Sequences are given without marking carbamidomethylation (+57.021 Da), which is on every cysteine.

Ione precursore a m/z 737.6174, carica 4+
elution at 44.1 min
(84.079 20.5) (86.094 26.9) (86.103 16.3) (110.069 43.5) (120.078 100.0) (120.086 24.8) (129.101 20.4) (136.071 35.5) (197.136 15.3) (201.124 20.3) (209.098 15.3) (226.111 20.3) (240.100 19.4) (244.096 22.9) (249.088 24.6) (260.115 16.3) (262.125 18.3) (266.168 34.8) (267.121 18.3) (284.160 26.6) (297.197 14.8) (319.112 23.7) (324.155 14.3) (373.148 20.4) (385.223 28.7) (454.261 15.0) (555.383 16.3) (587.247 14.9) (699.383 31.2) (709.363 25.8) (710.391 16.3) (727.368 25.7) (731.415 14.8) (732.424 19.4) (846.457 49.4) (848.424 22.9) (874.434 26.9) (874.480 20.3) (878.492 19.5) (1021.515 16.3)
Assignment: DLRPSGTFFNEQDIHASIASGSYGIHK (tentative, 60%)
Matched peaks: 84.079 -> imm K-NH3 | 86.094 -> imm L/I | 110.069 -> imm H | 120.078 -> imm F | 129.101 -> y1-H2O | 201.124 -> a2 | 385.223 -> b3 | 709.363 -> b7-H2O | 727.368 -> b7 | 848.424 -> y8 | 874.434 -> b8 | 1021.515 -> b9

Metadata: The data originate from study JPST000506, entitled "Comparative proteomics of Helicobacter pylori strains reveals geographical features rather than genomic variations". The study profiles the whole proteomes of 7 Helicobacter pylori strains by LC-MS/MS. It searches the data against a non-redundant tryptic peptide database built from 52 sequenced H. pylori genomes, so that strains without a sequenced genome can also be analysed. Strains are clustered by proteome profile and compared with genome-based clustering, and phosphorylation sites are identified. Sample conditions: organism: Helicobacter pylori. Cleaved with trypsin.